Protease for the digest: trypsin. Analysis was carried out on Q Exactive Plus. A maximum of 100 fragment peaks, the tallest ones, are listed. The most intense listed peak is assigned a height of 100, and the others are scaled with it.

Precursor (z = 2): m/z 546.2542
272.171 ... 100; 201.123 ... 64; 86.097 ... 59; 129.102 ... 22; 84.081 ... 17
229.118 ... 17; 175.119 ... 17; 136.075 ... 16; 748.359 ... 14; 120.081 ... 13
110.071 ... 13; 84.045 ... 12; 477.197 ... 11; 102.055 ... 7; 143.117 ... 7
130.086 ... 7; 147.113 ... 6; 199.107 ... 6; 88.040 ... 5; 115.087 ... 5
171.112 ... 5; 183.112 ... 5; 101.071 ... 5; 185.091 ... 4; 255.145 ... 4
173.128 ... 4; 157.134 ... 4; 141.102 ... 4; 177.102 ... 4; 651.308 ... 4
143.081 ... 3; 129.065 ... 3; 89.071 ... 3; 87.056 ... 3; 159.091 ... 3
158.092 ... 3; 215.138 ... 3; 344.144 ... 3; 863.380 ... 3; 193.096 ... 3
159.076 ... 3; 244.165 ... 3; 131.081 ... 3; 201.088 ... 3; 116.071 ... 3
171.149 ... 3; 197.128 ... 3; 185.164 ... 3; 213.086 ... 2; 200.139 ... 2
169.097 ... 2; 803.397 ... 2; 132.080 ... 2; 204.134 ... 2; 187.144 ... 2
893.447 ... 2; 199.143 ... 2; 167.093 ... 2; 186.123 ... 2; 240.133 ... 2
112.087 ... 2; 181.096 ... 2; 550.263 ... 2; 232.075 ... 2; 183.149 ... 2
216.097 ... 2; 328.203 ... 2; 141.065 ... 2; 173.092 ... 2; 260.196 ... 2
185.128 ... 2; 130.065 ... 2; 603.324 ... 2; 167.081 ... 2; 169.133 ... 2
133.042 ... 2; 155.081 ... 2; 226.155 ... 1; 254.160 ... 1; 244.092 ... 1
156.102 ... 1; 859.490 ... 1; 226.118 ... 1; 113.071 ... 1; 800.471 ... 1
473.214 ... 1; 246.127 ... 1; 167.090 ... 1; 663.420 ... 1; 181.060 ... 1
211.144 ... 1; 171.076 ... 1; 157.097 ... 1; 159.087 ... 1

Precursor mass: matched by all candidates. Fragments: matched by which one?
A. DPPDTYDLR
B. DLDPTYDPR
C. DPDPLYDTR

B, DLDPTYDPR. Matching b and y ions: 2 for A, 8 for B and 2 for C.

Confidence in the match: 0.99
What each peak is: 175.119: y1; 272.171: y2; 550.263: y4; 651.308: y5; 748.359: y6; 863.380: y7; 229.118: b2; 344.144: b3; 158.092: y1-NH3; 254.160: y2-H2O; 255.145: y2-NH3; 88.040: a1; 201.123: a2; 171.112: internal-PT-CO; 181.096: internal-PT-H2O; 185.091: internal-DP-CO; 199.107: internal-PT; 213.086: internal-DP; 477.197: internal-DPTY; 86.097: imm. L/I; 112.087: imm. R-NH3; 136.075: imm. Y